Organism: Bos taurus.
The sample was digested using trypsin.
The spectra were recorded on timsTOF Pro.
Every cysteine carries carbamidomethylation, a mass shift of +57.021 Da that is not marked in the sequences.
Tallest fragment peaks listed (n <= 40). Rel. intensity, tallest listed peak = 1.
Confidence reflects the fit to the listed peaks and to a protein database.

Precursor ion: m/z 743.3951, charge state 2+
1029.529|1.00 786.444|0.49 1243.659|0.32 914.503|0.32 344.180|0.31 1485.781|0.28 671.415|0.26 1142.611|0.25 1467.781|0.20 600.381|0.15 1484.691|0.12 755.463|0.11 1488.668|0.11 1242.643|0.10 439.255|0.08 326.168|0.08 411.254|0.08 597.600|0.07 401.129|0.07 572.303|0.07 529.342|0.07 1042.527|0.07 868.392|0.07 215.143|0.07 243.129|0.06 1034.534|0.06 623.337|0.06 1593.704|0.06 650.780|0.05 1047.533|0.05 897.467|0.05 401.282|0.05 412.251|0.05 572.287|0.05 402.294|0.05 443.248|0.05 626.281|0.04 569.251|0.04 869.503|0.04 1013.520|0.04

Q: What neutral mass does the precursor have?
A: With 1.00728 as the proton mass, (m/z − 1.00728) × 2 = 1484.776 Da.

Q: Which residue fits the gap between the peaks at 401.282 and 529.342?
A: A gap of 128.060 fits glutamine (Q), residue mass 128.059.

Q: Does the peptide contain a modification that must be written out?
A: Modifications to report: none.

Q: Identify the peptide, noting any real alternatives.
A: LETLDQDAAQLLR [0.99]

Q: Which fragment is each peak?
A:
| m/z | ion |
|---|---|
| 326.17 | b3-H2O |
| 344.18 | b3 |
| 401.28 | y3 |
| 439.26 | b4-H2O |
| 529.34 | y4 |
| 572.29 | b5 |
| 600.38 | y5 |
| 671.42 | y6 |
| 786.44 | y7 |
| 868.39 | b8-H2O |
| 897.47 | y8-NH3 |
| 914.50 | y8 |
| 1029.53 | y9 |
| 1142.61 | y10 |
| 1243.66 | y11 |
| 1485.78 | precursor |